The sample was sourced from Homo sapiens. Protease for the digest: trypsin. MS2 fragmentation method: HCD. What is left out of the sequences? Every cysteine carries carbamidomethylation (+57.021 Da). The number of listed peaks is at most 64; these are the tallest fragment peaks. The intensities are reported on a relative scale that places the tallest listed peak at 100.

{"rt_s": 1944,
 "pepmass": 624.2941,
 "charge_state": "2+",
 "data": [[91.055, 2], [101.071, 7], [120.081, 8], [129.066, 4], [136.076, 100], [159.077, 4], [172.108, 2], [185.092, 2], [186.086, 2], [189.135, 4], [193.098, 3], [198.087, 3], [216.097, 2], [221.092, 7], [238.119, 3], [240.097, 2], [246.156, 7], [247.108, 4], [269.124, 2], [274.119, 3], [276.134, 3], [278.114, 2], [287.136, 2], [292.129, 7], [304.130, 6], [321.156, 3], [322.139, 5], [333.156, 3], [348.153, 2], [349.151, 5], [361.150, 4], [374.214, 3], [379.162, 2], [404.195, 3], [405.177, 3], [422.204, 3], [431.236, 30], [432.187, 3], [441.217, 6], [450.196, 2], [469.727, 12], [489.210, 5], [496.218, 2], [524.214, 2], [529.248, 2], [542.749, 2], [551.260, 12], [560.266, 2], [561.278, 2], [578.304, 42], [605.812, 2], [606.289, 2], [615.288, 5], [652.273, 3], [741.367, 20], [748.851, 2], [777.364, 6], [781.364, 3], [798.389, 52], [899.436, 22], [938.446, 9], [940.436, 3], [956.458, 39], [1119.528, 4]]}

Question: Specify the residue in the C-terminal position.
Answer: Arginine, i.e. R.

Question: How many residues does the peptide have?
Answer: Length: 12 residues.

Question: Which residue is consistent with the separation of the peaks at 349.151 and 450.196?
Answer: The step is 101.045; threonine (T) has residue mass 101.048 and matches it.

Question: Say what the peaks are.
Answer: 101.071 a2, 120.081 imm. F, 129.066 b2, 136.076 imm. Y, 159.077 internal GT, 172.108 y1-NH3, 186.086 internal GQ, 189.135 y1, 193.098 internal YG-CO, 198.087 internal GTG-H2O, 216.097 internal GTG, 221.092 internal YG, 246.156 y2, 274.119 b3-H2O, 292.129 b3, 304.130 internal YGT-H2O, 321.156 a4, 322.139 internal YGT, 333.156 internal FGQ, 349.151 b4, 374.214 y3, 379.162 internal YGTG, 422.204 a5, 431.236 y4, 432.187 b5-H2O, 441.217 y8-H2O^2+, 450.196 b5, 469.727 y9-H2O^2+, 489.210 b6-H2O, 496.218 internal YFGQ, 551.260 y10-H2O^2+, 560.266 y10^2+, 561.278 y5-NH3, 578.304 y5, 615.288 p-H2O^2+, 652.273 b7-H2O, 741.367 y6, 781.364 y7-NH3, 798.389 y7, 899.436 y8, 938.446 y9-H2O, 956.458 y9, 1119.528 y10

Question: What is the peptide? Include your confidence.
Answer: GAYGTGYFGQGR(me)
Estimated confidence: 99%

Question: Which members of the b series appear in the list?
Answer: b2, b3, b4 and b5.